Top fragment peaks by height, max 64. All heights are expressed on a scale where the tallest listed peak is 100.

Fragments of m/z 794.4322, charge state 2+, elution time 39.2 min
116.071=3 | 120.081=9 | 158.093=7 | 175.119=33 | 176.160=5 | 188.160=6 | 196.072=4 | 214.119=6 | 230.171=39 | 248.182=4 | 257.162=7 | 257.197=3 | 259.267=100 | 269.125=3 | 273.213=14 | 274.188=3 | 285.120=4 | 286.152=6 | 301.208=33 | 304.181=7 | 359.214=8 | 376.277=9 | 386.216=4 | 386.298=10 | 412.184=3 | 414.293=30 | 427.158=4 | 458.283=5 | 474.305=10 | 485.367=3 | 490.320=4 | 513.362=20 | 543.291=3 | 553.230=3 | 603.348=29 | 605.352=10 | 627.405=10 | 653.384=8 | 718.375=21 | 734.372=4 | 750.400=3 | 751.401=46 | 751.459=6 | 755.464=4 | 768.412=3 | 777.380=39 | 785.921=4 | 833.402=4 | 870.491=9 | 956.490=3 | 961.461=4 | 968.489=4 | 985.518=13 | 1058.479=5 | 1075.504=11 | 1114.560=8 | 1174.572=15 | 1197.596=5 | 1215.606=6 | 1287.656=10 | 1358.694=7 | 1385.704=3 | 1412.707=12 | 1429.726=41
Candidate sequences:
1. [+229.1629]-AIVNQDDETVVR 0.99
Mods: a TMT 6/10/11-plex tag on the N-terminus | Molecular formula: C64[13C]4H115N18[15N]O24 | Theoretical neutral mass: 1586.8467 Da | Explained intensity: 50% | Protein's organism: Bacillus subtilis | Residues the ladder does not order: none
Fragment matches: y1-NH3 = 158.093; y1 = 175.119; int(VN) = 214.119; tag ion = 230.171; y2-NH3 = 257.162; a1 = 273.213; y2 = 274.188; b1 = 301.208; a2 = 386.298; b2 = 414.293; y4 = 474.305; a3 = 485.367; b3 = 513.362; y5 = 603.348; b4 = 627.405; y6 = 718.375; b5 = 755.464; parent-NH3++ = 785.921; y7 = 833.402; b6 = 870.491; y8 = 961.461; b7-NH3 = 968.489; b7 = 985.518; y9-NH3 = 1058.479; y9 = 1075.504; b8 = 1114.560; y10 = 1174.572; b9-H2O = 1197.596; b9 = 1215.606; y11 = 1287.656

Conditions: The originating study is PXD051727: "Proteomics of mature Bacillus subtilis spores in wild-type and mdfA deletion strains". The specimen is from Bacillus subtilis PY79. Experimental condition: strain: PY79; material: mature spores; extract: high pH reversed-phase peptide fraction; fraction: 1. The peptides result from digestion with trypsin. The instrument was Orbitrap Fusion.